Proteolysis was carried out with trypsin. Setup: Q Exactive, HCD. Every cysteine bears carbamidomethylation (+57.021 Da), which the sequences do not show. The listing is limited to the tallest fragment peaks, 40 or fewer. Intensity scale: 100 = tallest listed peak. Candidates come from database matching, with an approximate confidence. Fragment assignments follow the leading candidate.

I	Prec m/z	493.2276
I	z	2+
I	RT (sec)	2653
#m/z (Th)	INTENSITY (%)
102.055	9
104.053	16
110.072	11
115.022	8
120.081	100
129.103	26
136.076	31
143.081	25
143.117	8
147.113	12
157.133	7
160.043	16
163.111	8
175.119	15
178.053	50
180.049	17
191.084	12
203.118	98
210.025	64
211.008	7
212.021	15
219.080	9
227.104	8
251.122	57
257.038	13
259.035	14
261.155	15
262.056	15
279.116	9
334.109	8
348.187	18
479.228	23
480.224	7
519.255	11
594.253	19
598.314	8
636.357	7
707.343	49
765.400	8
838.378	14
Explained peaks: 147.113 (y1), 261.155 (y2), 348.187 (y3), 479.228 (y4), 594.253 (y5), 707.343 (y6), 838.378 (y7), 279.116 (b2), 129.103 (y1-18), 251.122 (a2), 334.109 (int DMS), 104.053 (imm. M), 120.081 (imm. F)
Likeliest peptide: FMIDMSNK
ID confidence: 99%
Alternatives: none
Modified residues: none
Calculated monoisotopic mass: 984.4409 Da
Explained intensity: 42%
Bonds covered: 7 of 7
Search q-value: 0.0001
Observed mass: 984.441 Da
Order not fixed by the main ion series: none